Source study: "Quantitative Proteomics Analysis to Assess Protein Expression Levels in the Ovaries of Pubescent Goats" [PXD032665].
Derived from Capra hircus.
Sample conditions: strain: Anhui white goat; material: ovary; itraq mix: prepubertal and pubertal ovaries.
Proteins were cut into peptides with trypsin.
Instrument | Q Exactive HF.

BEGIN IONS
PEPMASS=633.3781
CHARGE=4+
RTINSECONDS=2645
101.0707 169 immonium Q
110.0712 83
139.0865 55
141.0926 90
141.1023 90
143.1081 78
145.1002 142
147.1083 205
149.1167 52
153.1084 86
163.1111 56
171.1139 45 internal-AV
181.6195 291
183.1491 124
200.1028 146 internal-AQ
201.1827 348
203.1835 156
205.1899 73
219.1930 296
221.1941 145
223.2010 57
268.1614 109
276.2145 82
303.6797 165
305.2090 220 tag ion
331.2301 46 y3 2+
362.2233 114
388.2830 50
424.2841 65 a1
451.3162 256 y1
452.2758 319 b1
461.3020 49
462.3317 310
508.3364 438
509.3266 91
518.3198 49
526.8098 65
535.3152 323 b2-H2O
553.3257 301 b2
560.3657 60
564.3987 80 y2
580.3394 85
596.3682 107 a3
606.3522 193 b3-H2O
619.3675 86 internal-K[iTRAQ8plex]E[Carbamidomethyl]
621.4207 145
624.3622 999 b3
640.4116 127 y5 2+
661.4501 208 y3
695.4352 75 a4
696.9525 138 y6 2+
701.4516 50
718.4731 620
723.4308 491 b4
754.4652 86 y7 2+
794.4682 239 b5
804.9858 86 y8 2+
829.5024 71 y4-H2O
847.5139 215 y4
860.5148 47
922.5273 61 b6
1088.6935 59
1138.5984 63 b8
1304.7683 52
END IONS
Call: [iTRAQ8plex]-FTAVAQTDLK[iTRAQ8plex]E[Carbamidomethyl]PLK[iTRAQ8plex]
Confidence: 0.85
Lower-ranked matches: -
Modified residues: an iTRAQ 8-plex tag on the N-terminus, an iTRAQ 8-plex tag on K10, carbamidomethylation on E11 and an iTRAQ 8-plex tag on K14
Molecular formula: C94[13C]21H192N27[15N]3O32
Calculated mass: 2529.4935 Da
Precursor error: -4.0 ppm
Matched intensity: 51%
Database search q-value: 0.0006
Protein match: Glia-derived nexin (SERPINE2, A0A452EUU7)
Position in protein: 296-309
Protein's organism: Capra hircus
Precursor neutral mass: 2529.483 Da
Order taken from the database: none